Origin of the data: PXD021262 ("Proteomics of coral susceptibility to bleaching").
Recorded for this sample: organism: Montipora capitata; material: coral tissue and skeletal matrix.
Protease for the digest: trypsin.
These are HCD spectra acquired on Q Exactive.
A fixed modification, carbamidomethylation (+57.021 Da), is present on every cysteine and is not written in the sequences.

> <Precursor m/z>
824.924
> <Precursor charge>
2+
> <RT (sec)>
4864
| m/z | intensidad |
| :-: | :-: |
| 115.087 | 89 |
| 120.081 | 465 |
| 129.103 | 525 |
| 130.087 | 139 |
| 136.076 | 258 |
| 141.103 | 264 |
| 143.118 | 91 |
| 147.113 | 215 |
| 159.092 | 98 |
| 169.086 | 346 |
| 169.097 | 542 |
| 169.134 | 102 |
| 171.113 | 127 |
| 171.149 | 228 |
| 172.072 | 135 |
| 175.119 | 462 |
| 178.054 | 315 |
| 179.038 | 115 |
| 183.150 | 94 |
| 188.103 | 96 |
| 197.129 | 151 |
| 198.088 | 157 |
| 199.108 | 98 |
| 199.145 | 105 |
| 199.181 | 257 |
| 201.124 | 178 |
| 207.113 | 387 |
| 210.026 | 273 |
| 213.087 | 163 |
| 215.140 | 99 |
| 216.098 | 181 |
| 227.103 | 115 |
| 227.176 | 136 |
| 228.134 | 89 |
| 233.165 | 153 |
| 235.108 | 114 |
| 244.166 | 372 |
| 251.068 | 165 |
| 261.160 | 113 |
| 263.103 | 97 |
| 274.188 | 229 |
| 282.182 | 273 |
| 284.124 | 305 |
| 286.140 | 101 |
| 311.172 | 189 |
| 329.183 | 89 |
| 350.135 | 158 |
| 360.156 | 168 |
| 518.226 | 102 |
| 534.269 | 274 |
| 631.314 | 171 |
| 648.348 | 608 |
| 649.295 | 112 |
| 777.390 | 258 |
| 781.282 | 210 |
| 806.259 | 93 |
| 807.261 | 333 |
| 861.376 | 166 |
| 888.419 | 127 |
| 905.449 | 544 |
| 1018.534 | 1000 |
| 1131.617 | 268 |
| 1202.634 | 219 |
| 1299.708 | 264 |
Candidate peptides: {"SFDPAILQEPNVYR": "confident"}
Backbone bonds with an ion: 8 of 13
Order not shown by the fragments: S1-F2, P4-A5, P10-Y13
Interpreted peaks: {"120.081": "Imm-F", "136.076": "Imm-Y", "175.119": "y1", "207.113": "a2", "235.108": "b2", "282.182": "internal-PAI", "284.124": "internal-DPA", "311.172": "internal-PNV", "350.135": "b3", "360.156": "internal-FDP", "518.226": "b5", "534.269": "y4-NH3", "631.314": "b6", "648.348": "y5", "777.390": "y6", "888.419": "y7-NH3", "905.449": "y7", "1018.534": "y8", "1131.617": "y9", "1299.708": "y11"}